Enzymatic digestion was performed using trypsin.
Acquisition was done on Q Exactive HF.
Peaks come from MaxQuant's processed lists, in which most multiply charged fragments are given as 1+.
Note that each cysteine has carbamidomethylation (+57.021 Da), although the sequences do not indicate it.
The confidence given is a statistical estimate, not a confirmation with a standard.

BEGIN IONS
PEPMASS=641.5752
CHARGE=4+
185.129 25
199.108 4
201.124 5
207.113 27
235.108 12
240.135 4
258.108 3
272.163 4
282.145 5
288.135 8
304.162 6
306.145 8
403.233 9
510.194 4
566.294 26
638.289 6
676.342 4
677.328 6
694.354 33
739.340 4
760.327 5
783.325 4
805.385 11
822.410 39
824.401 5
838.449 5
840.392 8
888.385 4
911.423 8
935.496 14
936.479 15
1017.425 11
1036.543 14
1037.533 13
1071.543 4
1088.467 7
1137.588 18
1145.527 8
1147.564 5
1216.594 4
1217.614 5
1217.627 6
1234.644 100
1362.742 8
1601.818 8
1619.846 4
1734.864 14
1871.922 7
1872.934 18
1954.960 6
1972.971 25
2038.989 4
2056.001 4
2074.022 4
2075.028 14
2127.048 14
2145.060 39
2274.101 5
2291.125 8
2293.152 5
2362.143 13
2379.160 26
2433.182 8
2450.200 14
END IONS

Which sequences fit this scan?
1. IASFATTHDQEKPTTLQQYVER (almost certain, 99%)

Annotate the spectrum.
b2	185.13
PT internal	199.11
SF-CO internal	207.11
SF internal	235.11
QE internal	258.11
b3	272.16
ASF-H2O internal	288.14
y2	304.16
ASF internal	306.15
y3	403.23
HDQE internal	510.19
y4	566.29
y5-H2O	676.34
y5-NH3	677.33
y5	694.35
y6-NH3	805.39
y6	822.41
y7	935.50
y8	1036.54
y9	1137.59
y21-H2O++	1216.59
y10-NH3	1217.61
y10	1234.64
y11	1362.74
y13-H2O	1601.82
y13	1619.85
y14	1734.86
y15	1871.92
y16-H2O	1954.96
y16	1972.97
y17-H2O	2056.00
y17	2074.02
y18-H2O	2127.05
y18	2145.06
y19-H2O	2274.10
y20-NH3	2362.14
y20	2379.16
y21-NH3	2433.18
y21	2450.20

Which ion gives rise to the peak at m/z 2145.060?
You are looking at y18 at m/z 2145.060, which corresponds to the last 18 residues (ATTHDQEKPTTLQQYVER), charge 1+.